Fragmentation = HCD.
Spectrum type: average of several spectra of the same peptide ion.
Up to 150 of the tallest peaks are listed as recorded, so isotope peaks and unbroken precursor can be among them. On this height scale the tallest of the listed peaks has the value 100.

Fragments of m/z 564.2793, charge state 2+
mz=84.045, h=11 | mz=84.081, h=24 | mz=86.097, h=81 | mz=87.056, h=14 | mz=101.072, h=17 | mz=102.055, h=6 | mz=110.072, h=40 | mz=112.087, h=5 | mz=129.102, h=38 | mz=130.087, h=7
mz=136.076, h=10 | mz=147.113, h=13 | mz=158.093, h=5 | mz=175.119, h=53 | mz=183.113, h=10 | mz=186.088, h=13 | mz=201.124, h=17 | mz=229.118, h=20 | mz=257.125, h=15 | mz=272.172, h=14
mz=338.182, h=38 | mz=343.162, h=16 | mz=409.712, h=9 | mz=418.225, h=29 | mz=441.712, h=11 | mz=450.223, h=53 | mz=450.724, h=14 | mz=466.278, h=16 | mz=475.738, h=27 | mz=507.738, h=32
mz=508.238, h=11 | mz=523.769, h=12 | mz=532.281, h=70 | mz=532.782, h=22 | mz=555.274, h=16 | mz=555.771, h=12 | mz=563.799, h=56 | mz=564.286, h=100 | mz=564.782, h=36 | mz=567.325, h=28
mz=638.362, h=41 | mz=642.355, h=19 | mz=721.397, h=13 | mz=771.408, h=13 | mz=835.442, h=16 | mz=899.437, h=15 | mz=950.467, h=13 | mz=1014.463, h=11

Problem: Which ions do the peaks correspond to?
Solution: 175.119 -> y1 +R, 338.182 -> y2 +Y, 466.278 -> y3 +K, 567.325 -> y4 +T, 638.362 -> y5 +A, 899.437 -> y7 +NM[+15.9949], 450.223 -> y7^2, 1014.463 -> y8 +D, 507.738 -> y8^2, 229.118 -> b2 +LD, 343.162 -> b3 +N, 158.093 -> y1-NH3, 721.397 -> y6-CH4SO, 835.442 -> y7-CH4SO, 418.225 -> y7-CH4SO^2, 441.712 -> y7-NH3^2, 950.467 -> y8-CH4SO, 475.738 -> y8-CH4SO^2, 201.124 -> a2, 532.281 -> prec-CH4SO^2, 555.274 -> prec-H2O^2, 564.286 -> prec^2, 84.081 -> Imm-K-NH3, 86.097 -> Imm-L/I, 87.056 -> Imm-N, 112.087 -> Imm-R-NH3, 136.076 -> Imm-Y, 450.724 -> y7^2 isotope, 508.238 -> y8^2 isotope, 532.782 -> prec-CH4SO^2 isotope, 555.771 -> prec-H2O^2 isotope, 564.782 -> prec^2 isotope

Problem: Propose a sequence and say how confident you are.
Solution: LDNM[+15.9949]ATKYR (confidence 0.99)

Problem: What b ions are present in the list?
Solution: b2 and b3.

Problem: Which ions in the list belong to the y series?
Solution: y1, y2, y3, y4, y5, y7 and y8.

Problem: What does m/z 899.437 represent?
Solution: At m/z 899.437 the ion is y7, which denotes the last 7 residues (NMATKYR), charge 1+.

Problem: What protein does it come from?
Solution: Major outer membrane lipoprotein Lpp (lpp, P69776), residues 69 to 77.